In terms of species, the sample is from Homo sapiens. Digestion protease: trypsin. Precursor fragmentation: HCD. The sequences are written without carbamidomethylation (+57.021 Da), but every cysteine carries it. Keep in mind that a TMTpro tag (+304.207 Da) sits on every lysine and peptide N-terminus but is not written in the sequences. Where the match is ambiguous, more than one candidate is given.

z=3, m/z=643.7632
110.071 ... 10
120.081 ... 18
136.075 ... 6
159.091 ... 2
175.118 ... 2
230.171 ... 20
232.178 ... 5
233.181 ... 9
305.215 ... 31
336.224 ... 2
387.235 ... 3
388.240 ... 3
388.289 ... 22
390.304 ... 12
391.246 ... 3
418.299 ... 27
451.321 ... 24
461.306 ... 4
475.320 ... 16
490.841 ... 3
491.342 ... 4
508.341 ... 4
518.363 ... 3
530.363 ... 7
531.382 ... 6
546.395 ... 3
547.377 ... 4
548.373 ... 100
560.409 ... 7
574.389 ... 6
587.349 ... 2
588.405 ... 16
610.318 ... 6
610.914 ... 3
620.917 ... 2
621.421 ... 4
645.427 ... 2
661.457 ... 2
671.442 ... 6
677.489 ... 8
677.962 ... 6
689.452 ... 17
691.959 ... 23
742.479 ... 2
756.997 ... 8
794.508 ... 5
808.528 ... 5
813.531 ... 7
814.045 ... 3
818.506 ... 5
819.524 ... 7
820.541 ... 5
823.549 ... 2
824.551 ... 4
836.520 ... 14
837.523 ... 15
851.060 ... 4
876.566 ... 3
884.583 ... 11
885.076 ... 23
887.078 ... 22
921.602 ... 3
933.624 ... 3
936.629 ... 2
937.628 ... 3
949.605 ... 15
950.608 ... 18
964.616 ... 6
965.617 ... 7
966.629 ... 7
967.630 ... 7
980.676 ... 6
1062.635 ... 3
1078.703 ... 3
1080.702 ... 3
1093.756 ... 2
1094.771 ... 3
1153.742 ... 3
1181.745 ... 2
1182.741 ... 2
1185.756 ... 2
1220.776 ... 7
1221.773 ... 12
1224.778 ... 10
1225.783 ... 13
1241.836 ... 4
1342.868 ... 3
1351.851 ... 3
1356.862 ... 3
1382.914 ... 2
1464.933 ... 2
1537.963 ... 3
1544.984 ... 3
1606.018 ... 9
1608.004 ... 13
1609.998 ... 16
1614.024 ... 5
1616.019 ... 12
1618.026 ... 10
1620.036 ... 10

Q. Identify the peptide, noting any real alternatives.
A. LGLTFLKPK
ID confidence: 99%

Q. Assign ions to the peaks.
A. 451.321 y1+, 548.373 y2+, 980.676 y3+, 490.841 y3++, 1093.756 y4+, 620.917 y5++, 671.442 y6++, 418.299 b1+, 475.320 b2+, 588.405 b3+, 689.452 b4+, 836.520 b5+, 949.605 b6+, 530.363 y2-H2O+, 818.506 b5-H2O+, 390.304 a1+, 560.409 a3+, 661.457 a4+, 808.528 a5+, 794.508 internal-TFLK, 120.081 imm(F), 305.215 cleaved tag, 491.342 y3++ isotope, 621.421 y5++ isotope, 837.523 b5+ isotope, 950.608 b6+ isotope